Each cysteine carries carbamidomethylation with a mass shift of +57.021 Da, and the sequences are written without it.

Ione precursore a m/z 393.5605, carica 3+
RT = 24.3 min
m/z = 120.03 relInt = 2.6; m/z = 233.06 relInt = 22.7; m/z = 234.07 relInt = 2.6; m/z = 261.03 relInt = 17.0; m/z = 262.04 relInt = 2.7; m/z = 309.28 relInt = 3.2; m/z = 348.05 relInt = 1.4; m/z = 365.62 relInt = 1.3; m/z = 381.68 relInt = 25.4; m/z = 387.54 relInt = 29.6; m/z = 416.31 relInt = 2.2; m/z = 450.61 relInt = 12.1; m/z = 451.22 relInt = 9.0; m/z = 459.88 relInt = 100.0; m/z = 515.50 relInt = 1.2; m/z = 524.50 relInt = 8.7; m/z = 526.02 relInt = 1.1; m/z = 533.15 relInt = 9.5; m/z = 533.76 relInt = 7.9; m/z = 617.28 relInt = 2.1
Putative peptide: LFSTLPVHHK (0.99)
Mods: none | Elemental formula: C56H87N15O13 | Calculated mass: 1177.6608 Da | Precursor error: -0.9 ppm | Bond coverage: 4 of 9 | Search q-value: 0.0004 | Precursor neutral mass: 1177.660 Da | Cleavage: one end was not made by the enzyme | Stretches of unproven order: T4-L5, P6-K10
Labelled peaks:
m/z = 120.03 relInt = 2.6 label = F immonium; m/z = 233.06 relInt = 22.7 label = a2; m/z = 234.07 relInt = 2.6 label = none; m/z = 261.03 relInt = 17.0 label = b2; m/z = 262.04 relInt = 2.7 label = none; m/z = 309.28 relInt = 3.2 label = y5++; m/z = 348.05 relInt = 1.4 label = b3; m/z = 365.62 relInt = 1.3 label = none; m/z = 381.68 relInt = 25.4 label = none; m/z = 387.54 relInt = 29.6 label = precursor-H2O+++; m/z = 416.31 relInt = 2.2 label = y7++; m/z = 450.61 relInt = 12.1 label = y8-H2O++; m/z = 451.22 relInt = 9.0 label = none; m/z = 459.88 relInt = 100.0 label = y8++; m/z = 515.50 relInt = 1.2 label = none; m/z = 524.50 relInt = 8.7 label = y9-H2O++ or y9-NH3++; m/z = 526.02 relInt = 1.1 label = none; m/z = 533.15 relInt = 9.5 label = y9++; m/z = 533.76 relInt = 7.9 label = none; m/z = 617.28 relInt = 2.1 label = y5

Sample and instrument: Recorded for this sample: run type: standard; material: synthetic tryptic peptide pool. Instrument: Orbitrap Fusion ETD, CID. MS2 resolution: low (0.5 m/z tolerance). Source: synthetic peptides.